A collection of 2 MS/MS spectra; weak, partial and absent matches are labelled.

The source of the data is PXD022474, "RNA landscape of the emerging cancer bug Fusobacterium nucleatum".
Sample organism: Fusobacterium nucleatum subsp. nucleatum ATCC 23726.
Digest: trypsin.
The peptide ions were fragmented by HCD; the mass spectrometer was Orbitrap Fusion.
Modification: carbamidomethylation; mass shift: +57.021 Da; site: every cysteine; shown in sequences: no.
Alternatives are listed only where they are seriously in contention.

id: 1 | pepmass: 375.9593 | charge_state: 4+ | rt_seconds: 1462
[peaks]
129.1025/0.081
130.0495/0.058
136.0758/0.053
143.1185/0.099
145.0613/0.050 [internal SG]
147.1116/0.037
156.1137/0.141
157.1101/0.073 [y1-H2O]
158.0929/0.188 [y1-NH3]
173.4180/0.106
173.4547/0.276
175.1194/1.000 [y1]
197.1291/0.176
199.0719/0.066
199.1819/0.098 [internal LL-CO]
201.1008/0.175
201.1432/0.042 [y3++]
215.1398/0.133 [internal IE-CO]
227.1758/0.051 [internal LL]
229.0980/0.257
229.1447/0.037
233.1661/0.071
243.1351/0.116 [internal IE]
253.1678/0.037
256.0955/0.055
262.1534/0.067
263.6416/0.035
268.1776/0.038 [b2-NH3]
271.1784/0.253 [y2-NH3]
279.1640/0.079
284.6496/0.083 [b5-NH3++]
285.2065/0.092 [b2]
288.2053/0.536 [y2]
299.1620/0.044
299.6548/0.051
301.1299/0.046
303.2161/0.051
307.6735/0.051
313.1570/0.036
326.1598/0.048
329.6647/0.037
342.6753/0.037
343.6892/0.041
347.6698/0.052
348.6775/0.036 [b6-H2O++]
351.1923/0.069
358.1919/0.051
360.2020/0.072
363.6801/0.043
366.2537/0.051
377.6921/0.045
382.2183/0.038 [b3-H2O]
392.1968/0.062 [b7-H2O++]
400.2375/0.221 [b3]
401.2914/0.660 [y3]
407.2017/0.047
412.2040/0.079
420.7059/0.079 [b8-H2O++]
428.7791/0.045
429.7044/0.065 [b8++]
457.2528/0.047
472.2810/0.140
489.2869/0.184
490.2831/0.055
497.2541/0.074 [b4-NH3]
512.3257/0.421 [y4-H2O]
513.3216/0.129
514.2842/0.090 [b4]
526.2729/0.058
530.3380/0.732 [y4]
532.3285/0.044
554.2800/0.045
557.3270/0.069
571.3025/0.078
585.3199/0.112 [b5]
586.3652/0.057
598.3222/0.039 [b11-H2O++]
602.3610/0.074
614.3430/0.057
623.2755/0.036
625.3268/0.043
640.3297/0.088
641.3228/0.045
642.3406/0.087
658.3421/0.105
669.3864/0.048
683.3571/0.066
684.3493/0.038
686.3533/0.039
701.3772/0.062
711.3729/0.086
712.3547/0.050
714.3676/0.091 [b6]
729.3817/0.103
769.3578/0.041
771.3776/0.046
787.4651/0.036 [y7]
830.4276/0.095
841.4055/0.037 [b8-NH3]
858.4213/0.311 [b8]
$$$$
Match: RKN[+0.9840]NAESGIELLR (80%) or RKNN[+0.9840]AESGIELLR (20%)
Organism: Fusobacterium nucleatum | Precursor neutral mass: 1499.808 Da

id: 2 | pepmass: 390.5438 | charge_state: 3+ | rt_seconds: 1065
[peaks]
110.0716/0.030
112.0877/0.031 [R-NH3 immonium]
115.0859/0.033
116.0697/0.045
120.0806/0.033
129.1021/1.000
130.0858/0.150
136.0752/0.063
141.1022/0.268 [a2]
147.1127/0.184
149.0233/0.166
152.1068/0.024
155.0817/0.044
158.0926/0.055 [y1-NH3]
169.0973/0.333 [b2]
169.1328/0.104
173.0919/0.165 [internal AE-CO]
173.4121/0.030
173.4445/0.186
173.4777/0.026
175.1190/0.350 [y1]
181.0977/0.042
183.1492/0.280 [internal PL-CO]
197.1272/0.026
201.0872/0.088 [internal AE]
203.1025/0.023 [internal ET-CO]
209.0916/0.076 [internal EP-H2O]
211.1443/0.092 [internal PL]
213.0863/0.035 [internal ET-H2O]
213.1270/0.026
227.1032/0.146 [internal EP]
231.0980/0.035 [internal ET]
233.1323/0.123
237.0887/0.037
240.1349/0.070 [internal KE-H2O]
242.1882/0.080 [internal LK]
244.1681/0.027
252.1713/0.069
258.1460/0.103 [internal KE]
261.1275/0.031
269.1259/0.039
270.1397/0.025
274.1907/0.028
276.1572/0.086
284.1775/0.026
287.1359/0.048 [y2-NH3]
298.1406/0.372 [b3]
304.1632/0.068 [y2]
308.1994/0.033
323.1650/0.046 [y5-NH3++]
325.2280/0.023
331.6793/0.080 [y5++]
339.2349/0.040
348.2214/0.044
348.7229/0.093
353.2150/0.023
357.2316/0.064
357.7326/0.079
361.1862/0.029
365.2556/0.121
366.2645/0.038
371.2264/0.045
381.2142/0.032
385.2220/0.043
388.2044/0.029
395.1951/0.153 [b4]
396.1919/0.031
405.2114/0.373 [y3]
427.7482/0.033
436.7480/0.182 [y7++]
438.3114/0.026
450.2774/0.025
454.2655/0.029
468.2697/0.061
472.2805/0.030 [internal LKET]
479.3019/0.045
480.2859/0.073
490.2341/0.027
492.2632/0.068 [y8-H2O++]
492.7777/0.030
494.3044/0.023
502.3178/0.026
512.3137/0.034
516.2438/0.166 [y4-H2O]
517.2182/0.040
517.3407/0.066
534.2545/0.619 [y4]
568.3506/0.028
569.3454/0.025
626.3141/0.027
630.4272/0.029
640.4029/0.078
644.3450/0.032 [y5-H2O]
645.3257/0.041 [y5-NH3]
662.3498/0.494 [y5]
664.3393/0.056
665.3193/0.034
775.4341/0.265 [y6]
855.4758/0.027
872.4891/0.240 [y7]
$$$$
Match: PAEPLKETER (99%)
Modified residues: none | Calculated monoisotopic mass: 1168.6088 Da | Precursor mass error: +0.7 ppm | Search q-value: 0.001 | Organism: Fusobacterium nucleatum | Precursor neutral mass: 1168.610 Da